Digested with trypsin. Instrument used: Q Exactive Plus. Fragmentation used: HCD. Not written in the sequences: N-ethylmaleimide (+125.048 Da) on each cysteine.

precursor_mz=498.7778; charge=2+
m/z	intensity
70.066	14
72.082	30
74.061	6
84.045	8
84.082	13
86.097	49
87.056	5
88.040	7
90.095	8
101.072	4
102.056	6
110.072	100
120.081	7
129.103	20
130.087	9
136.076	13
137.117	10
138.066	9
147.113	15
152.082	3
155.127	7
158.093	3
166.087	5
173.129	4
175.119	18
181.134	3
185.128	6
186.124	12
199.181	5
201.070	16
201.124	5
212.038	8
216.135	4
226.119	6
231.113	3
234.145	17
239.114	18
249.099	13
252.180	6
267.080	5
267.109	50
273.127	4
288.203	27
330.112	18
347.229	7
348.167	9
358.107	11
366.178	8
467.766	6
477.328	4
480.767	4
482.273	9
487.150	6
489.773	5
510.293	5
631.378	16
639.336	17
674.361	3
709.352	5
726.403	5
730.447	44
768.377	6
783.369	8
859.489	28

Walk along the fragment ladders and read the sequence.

A precursor at m/z 498.7778 with charge 2+ means a neutral mass of 995.541 Da.

The y-ion series, read from the C-terminus, with a start of 19.018 (water plus a proton):
y1 175.119: +156.101 = R
y2 288.203: +113.084 = L/I
y? 631.378: +343.175 = a stretch that the mass alone does not identify
y? 730.447: +99.069 = V
y? 859.489: +129.042 = E
Difference between MH+ and the last y ion: 137.06 = H

We read the b series from the N-terminus, starting from a proton (1.007):
b2 267.109: +266.102 = a gap that may be E + H (this step gives no order)
b3 366.178: +99.069 = V
b? 709.352: +343.174 = a stretch that the mass alone does not identify
Remainder from the last b ion to MH+ minus water: 269.19 = a gap that may be L/I + R (this step gives no order)

What the steps support is HEV<343.174>LR; they leave the rest open. Leu and Ile weigh the same, so both are written L.

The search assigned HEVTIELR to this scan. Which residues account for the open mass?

- TIE: calculated 343.174, observed 343.174
Total: 995.540 Da calculated, 995.541 Da from the precursor.

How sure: 99%
Peak labels:
| m/z | ion |
|---|---|
| 72.082 | immonium V |
| 74.061 | immonium T |
| 84.045 | immonium E-H2O |
| 86.097 | immonium L/I |
| 102.056 | immonium E |
| 110.072 | immonium H |
| 158.093 | y1-NH3 |
| 173.129 | internal VT-CO |
| 175.119 | y1 |
| 201.124 | internal VT |
| 239.114 | a2 |
| 249.099 | b2-H2O |
| 267.109 | b2 |
| 288.203 | y2 |
| 348.167 | b3-H2O |
| 366.178 | b3 |
| 489.773 | p-H2O^2 |
| 631.378 | y5 |
| 709.352 | b6 |
| 730.447 | y6 |
| 859.489 | y7 |